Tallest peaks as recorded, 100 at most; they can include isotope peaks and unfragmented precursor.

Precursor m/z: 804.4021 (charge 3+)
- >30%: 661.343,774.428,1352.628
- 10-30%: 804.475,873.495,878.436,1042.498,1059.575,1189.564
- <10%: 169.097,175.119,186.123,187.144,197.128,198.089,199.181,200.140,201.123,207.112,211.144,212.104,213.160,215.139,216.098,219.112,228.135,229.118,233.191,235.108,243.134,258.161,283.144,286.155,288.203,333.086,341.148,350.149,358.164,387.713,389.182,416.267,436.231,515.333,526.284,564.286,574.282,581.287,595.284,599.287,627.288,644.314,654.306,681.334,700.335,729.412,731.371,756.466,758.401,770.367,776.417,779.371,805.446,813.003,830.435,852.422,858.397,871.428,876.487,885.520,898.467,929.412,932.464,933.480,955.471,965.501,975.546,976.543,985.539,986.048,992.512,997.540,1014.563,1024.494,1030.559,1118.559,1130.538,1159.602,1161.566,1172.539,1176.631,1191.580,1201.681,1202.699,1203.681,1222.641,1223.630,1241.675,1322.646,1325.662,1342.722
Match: SFTNIHNDIFYWVLPQNFR
Posterior probability: 0.99
Alternatives: none
Modified residues: none; Molecular formula: C115H159N29O29; Calculated mass: 2410.1859 Da; Matched intensity: 61%; Bond coverage: 12 of 18; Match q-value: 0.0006; Protein match: Basement membrane-specific heparan sulfate proteoglycan core protein isoform X1 (hspg2, A0A8M9PWV8); Position in protein: 981-999; Species: Danio rerio; Order taken from the database: S1-F2, T3-H6, N7-D8, N17-F18
Annotated peaks:
y1	175.119
internal TN-H2O	198.089
internal NI-CO	200.140
internal DI-CO	201.123
a2	207.112
internal LP	211.144
internal VL	213.160
internal TN	216.098
internal NI	228.135
internal DI	229.118
b2	235.108
internal WV-CO	258.161
internal WV	286.155
internal YW	350.149
y6 2+	387.713
y3	436.231
y4	564.286
b10 2+	595.284
y5-NH3	644.314
y5	661.343
b6	700.335
y6	774.428
y7	873.495
b8	929.412
b9-H2O	1024.494
b9	1042.498
y8	1059.575
a10	1161.566
b10-NH3	1172.539
b10	1189.564
y9	1222.641
b11	1352.628

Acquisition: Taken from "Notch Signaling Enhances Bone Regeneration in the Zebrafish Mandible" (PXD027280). Species of origin: Danio rerio. The study asks how Notch signaling affects bone regeneration after mandibular injury in zebrafish, using pharmacological Notch inhibition and conditional transgenic Notch stimulation. Proteomics of the regenerating mandible tissue was used to examine how Notch shapes the metabolic landscape of the callus. The sample: material: regenerating mandible tissue. The proteins had been digested by trypsin. Note that the instrument was Q Exactive HF. Note that fragments of known charge are reported as if singly charged.